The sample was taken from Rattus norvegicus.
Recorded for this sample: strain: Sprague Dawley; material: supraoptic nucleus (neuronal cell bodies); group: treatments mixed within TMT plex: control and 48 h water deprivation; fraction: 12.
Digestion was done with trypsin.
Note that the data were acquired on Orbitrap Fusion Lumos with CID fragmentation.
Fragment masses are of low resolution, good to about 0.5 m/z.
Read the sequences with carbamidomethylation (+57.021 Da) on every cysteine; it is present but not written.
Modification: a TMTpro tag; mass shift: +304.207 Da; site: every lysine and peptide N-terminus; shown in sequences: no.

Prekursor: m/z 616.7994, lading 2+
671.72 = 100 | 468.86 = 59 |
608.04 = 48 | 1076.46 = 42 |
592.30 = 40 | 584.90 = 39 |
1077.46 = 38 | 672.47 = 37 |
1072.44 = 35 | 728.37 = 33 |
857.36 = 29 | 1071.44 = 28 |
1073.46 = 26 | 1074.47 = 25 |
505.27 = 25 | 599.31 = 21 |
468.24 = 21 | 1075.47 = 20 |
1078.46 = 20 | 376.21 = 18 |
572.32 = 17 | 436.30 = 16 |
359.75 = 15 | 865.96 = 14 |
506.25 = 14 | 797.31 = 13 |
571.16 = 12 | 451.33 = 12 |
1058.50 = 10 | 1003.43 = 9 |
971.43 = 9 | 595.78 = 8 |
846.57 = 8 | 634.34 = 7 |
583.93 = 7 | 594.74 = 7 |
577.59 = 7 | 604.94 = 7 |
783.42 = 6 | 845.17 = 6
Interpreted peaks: y3 = 376.21, b1 = 436.30, y4 = 505.27, b2 = 599.31, parent-H2O^2+ = 608.04, y5 = 634.34, b3 = 728.37, y6 = 797.31, b4 = 857.36, b5 = 971.43, b6 = 1058.50
Sequences that fit:
1) MYEENSR	almost certain
Theoretical neutral mass: 1231.5828 Da
Explained intensity: 25%
Bond coverage: 6 of 6
Order not fixed by the main ion series: none